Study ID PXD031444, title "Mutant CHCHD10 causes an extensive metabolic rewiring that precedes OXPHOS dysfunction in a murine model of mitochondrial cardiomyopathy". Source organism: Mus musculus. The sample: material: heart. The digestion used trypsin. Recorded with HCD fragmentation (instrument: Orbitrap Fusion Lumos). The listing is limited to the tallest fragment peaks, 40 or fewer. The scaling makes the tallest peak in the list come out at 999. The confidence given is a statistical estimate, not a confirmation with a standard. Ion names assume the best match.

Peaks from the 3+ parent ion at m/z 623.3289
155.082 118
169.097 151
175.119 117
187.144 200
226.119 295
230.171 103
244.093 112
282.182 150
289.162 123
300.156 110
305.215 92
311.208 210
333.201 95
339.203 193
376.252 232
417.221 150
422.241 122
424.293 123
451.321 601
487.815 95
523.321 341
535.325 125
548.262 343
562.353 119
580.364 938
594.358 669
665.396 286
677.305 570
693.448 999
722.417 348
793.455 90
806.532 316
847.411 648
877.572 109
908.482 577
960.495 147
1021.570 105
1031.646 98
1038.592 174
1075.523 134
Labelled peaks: y1 +R at 175.119, y2 +N at 289.162, y3 +Q at 417.221, y4 +M at 548.262, y5 +E at 677.305, y6 +K(ac) at 847.411, y7 +I at 960.495, y8 +D at 1075.523, b1 +(tmtpro)-A at 376.252, b2 +F at 523.321, b3 +A at 594.358, b4 +A at 665.396, b5 +G at 722.417, b6 +A at 793.455, b7 +D at 908.482, b8 +I at 1021.570, int(GAD) at 244.093, int(K(ac)E) at 300.156, whole tag at 305.215
Hits: {"(tmtpro)-AFAAGADIK(ac)EMQNR": "90%"}
Chemical formula: C74[13C]7H131N21[15N]2O25S | Theoretical neutral mass: 1866.9583 Da | Precursor error: +3.5 ppm | Backbone bonds with an ion: 13 of 13 | Neutral mass: 1866.965 Da | Order not fixed by the main ion series: none